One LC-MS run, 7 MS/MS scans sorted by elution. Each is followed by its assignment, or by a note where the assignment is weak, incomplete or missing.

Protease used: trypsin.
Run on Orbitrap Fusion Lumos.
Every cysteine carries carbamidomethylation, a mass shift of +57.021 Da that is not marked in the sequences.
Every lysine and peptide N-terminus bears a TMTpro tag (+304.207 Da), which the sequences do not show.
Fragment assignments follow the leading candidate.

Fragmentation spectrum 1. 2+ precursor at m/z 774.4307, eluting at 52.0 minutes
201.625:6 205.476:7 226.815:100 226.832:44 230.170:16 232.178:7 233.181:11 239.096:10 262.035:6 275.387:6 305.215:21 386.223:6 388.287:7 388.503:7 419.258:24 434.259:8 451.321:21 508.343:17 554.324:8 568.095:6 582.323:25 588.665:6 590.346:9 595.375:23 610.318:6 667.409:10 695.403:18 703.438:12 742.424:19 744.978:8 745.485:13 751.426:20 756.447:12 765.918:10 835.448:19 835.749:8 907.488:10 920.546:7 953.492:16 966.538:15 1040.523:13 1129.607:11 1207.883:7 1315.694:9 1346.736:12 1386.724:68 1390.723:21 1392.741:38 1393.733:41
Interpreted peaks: 451.321: y1 +K, 508.343: y2 +G, 595.375: y3 +S, 966.538: y6 +IT[Formyl]E, 1129.607: y7 +Y, 419.258: b1 +N, 582.323: b2 +Y, 695.403: b3 +I, 953.492: b5 +T[Formyl]E, 1040.523: b6 +S, 835.448: y5-H2O, 554.324: a2, 667.409: a3, 765.918: prec-NH3 2+, 305.215: whole tag
First choice: NYIT[Formyl]ESGK (good, 85%)
Mods: formylation on T4; Calculated mass: 1546.8488 Da; Mass error: -1.3 ppm; Matched intensity: 30%; Order taken from the database: T4-E5

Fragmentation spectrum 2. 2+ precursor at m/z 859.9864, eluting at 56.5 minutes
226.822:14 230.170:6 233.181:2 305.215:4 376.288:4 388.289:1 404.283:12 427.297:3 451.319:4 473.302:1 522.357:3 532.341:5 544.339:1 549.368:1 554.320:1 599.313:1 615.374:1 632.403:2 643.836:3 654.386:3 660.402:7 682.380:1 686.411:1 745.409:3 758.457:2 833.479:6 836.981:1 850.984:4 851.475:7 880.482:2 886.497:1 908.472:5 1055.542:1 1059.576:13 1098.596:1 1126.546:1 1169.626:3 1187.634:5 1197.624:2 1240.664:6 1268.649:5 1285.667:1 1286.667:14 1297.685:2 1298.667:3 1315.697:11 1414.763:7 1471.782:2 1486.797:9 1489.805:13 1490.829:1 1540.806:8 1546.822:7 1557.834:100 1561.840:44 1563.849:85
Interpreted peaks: none made
First choice: no peptide assigned

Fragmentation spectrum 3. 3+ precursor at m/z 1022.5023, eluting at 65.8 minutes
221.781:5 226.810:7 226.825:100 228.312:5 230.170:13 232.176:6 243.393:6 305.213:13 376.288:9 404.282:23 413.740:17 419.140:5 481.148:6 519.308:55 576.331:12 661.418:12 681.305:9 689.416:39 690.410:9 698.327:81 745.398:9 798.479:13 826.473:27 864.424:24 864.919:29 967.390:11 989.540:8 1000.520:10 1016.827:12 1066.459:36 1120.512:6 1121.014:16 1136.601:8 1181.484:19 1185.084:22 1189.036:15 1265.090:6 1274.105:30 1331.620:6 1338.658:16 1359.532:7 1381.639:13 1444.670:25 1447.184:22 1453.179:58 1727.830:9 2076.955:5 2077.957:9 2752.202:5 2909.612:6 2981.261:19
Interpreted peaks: 698.327: y5, 967.390: y8 +D[Dehydrated]GD, 1066.459: y9 +V, 1181.484: y10 +D, 1727.830: y12 +NK, 864.424: y12 2+, 2076.955: y15 +FSD, 1120.512: y16 2+ +Y, 1189.036: y17 2+ +H, 1274.105: y19 2+ +GL, 1331.620: y20 2+ +D, 404.282: b1 +V, 519.308: b2 +D, 576.331: b3 +G, 689.416: b4 +L, 826.473: b5 +H, 413.740: b5 2+, 989.540: b6 +Y, 1136.601: b7 +F, 1338.658: b9 +SD, 1000.520: b12 2+ +NKD, 681.305: y5-NH3, 1265.090: y19-H2O 2+, 376.288: a1, 661.418: a4, 798.479: a5, 1016.827: prec-NH3 3+, 305.213: whole tag, 864.919: y12 2+ iso1, 2077.957: y15 iso1
First choice: VDGLHYFSDNKDVD[Dehydrated]GDQTYMR (tentative, 45%) / VDGLHYFSDNKDVDGD[Dehydrated]QTYMR (tentative, 45%)

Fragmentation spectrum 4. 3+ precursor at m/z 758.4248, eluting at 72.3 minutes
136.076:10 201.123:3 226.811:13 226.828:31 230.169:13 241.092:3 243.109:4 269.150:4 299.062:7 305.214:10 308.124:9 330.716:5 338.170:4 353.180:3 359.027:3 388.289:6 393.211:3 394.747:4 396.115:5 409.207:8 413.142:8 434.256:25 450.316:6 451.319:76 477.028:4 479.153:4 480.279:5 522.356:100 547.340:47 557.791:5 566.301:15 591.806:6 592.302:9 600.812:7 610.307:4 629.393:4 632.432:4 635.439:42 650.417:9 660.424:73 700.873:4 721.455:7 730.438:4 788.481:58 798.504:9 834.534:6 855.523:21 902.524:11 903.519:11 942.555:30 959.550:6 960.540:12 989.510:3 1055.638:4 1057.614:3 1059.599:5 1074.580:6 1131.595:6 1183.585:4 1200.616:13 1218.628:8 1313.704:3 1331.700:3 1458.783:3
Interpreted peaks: 451.319: y1 +K, 522.356: y2 +A, 635.439: y3 +L, 798.504: y4 +Y, 855.523: y5 +G, 942.555: y6 +S, 1055.638: y7 +I, 434.256: b1 +E, 547.340: b2 +I, 660.424: b3 +I, 788.481: b4 +Q, 902.524: b5 +N, 959.550: b6 +G, 1074.580: b7 +N[Deamidated], 1131.595: b8 +G, 1218.628: b9 +S, 1331.700: b10 +I, 1200.616: b9-H2O, 1313.704: b10-H2O, 632.432: a3, 201.123: int. SI, 243.109: int. QN, 308.124: int. SGY, 136.076: immonium Y, 305.214: whole tag
First choice: EIIQNGN[Deamidated]GSISGYLAK (firm, 98%)
Mods: deamidation on N7; Calculated mass: 2272.2560 Da; Mass error: -1.5 ppm; Matched intensity: 69%; Protein: Putative regulator for granula-associated protein (Bd0223, Q6MR75); Order taken from the database: none

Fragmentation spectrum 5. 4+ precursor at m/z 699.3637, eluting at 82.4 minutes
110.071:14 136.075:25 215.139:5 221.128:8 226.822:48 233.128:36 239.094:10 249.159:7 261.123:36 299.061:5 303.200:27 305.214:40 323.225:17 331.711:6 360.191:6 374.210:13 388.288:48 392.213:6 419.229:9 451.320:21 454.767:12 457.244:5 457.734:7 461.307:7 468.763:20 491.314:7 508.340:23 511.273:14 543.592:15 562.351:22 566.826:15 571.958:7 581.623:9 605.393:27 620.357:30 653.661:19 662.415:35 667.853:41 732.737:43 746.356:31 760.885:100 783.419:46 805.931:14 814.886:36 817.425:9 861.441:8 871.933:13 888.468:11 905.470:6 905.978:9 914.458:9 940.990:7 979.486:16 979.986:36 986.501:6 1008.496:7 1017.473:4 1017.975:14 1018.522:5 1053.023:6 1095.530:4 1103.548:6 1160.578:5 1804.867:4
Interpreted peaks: 451.320: y1 +K, 508.340: y2 +G, 605.393: y3 +P, 303.200: y3 2+, 662.415: y4 +G, 331.711: y4 2+, 805.931: y12 2+, 905.470: y14 2+ +AQ, 940.990: y15 2+ +A, 491.314: b2 +SV, 620.357: b3 +E, 783.419: b4 +Y, 914.458: b5 +M, 814.886: b12 2+, 1017.473: b15 2+ +LYE, 1095.530: b17 2+ +VG, 861.441: y13-NH3 2+, 110.071: immonium H, 136.075: immonium Y, 305.214: whole tag, 905.978: y14 2+ iso1
First choice: SVEYMAAQGVEHLYEVGPGK with a sodium ion in place of a proton (+21.982 Da) (unlocalised) (good, 90%)

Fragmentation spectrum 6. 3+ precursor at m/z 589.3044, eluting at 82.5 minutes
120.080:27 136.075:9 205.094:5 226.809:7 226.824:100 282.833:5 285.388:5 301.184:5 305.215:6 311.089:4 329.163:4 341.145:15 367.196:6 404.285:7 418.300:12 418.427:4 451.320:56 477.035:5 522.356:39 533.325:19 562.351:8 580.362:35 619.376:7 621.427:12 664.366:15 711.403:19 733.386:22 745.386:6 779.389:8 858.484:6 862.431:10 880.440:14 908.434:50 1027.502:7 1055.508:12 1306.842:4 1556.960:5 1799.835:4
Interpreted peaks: 451.320: y1 +K, 580.362: y2 +E, 711.403: y3 +M, 418.300: b1 +I, 533.325: b2 +D, 664.366: b3 +M, 779.389: b4 +S[Formyl], 908.434: b5 +E, 1055.508: b6 +F, 562.351: y2-H2O, 880.440: a5, 1027.502: a6, 120.080: immonium F, 305.215: whole tag
First choice: IDMS[Formyl]EFMEK (fair, 75%)

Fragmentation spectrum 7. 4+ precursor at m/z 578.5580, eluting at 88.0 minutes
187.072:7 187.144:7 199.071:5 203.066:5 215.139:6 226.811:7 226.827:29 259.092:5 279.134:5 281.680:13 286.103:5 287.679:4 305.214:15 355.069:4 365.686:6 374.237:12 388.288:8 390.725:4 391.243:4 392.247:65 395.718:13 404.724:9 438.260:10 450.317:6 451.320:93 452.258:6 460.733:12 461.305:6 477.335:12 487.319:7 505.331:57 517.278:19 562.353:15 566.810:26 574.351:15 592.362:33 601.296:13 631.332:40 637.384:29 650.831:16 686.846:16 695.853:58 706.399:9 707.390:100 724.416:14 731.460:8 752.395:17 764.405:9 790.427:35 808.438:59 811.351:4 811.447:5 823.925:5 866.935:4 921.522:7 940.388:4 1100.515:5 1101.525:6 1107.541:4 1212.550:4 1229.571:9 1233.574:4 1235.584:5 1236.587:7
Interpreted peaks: none made
First choice: none found